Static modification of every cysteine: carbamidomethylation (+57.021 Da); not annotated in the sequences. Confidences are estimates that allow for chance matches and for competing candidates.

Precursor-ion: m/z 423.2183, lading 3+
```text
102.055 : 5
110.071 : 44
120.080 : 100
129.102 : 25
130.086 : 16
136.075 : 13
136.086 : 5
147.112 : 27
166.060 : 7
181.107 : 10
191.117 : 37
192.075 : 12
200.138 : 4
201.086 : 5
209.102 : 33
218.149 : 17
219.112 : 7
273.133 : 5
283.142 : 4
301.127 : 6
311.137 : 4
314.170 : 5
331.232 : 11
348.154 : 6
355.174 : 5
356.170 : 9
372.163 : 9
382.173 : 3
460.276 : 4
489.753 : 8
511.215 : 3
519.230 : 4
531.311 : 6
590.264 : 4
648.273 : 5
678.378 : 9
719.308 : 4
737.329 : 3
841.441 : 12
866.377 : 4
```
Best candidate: AFAHYFAELAK
How sure: firm
Modifications: none
Chemical formula: C62H86N14O15
Error: -5.2 ppm
Explained intensity: 92%
Bonds covered: 9 of 10
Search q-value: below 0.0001
Protein: Putative Peptidase M20 (NITMOv2_4593, A0A0K2GJ51)
Location: 441-451
Residues whose order the peaks leave open: A1-F2
Ion assignments: 120.080 imm. F, 110.071 imm. H, 191.117 a2, 209.102 int. AH, 147.112 y1, 129.102 y1-H2O, 218.149 y2, 130.086 y1-NH3, 136.075 imm. Y, 841.441 y7, 331.232 y3, 181.107 int. AH-CO, 356.170 int. FAH, 678.378 y6, 372.163 int. AHY, 489.753 y8 2+, 219.112 b2, 301.127 int. HY, 531.311 y5, 348.154 int. FAE, 314.170 int. AEL, 273.133 int. HY-CO, 102.055 imm. E, 201.086 int. AE, 460.276 y4, 200.138 y2-H2O, 519.230 int. FAHY, 311.137 int. YF, 283.142 int. YF-CO, 590.264 b5, 382.173 int. YFA, 737.329 b6, 511.215 int. YFAE

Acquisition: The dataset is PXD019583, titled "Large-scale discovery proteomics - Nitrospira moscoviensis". Species: Nitrospira moscoviensis. Conditions of this sample: run type: fraction series; strain: M-1; genome: NZ_CP011801.1; material: cells; medium: NOB mineral salts medium with nitrite; setting: membrane bioreactor, steady state; extract: soluble protein fraction, high pH reversed-phase fractionated; fraction: high pH fraction 6. Digestion of the proteins employed trypsin. Run on Q Exactive.